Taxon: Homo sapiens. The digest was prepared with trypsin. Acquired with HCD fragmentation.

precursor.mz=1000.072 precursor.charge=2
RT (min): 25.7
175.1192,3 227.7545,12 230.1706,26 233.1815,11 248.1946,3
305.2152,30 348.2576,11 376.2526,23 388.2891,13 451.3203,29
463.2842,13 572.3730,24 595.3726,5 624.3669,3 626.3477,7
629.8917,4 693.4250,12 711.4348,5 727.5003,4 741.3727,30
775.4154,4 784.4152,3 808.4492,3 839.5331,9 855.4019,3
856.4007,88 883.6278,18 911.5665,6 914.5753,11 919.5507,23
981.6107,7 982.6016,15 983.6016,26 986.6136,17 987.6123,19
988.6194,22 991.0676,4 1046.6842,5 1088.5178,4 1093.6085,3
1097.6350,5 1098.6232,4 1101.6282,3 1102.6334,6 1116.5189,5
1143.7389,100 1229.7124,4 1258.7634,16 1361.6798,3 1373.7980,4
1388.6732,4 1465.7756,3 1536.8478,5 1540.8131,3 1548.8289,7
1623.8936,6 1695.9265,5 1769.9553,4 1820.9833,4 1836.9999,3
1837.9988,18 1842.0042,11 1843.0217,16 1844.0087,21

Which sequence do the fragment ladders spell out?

The neutral mass of the precursor (m/z 1000.072, 2+) is 1998.129 Da.

Reading the y ions from the C-terminus, with water plus a proton (19.018) as the start:
y1 451.3203: +432.3025 = K(+304.21)
y2 883.6278: +432.3075 = K(+304.21)
y3 1046.6842: +163.0564 = Y
y4 1143.7389: +97.0547 = P
y5 1258.7634: +115.0245 = D
y6 1373.7980: +115.0346 = D
y7 1536.8478: +163.0498 = Y
y8 1623.8936: +87.0458 = S
Gap from the last y ion to MH+: 375.24 = A with the terminal +304.21

The b series goes from the N-terminus, and its starting value is a proton (1.007):
b1 376.2526: +375.2453 = A with the terminal +304.21
b2 463.2842: +87.0316 = S
b3 626.3477: +163.0635 = Y
b4 741.3727: +115.0250 = D
b5 856.4007: +115.0280 = D
b7 1116.5189: +260.1182 = maybe L/I + M(+15.99), or P + Y; order not shown
b8 1548.8289: +432.3100 = K(+304.21)
Difference between MH+ less water and the last b ion: 432.30 = K(+304.21)

The match is [+304.2071]-ASYDDPYK[+304.2071]K[+304.2071] (calculated mass 1998.124 Da).

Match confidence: 0.99
Explained peaks: 451.3203: y1, 883.6278: y2, 1046.6842: y3, 1143.7389: y4, 572.3730: y4++, 1258.7634: y5, 629.8917: y5++, 1373.7980: y6, 1536.8478: y7, 1623.8936: y8, 376.2526: b1, 463.2842: b2, 626.3477: b3, 741.3727: b4, 856.4007: b5, 1116.5189: b7, 1548.8289: b8, 348.2576: a1, 1088.5178: a7, 991.0676: prec-H2O++, 693.4250: internal-PYK[+304.2071], 808.4492: internal-DPYK[+304.2071], 305.2152: whole tag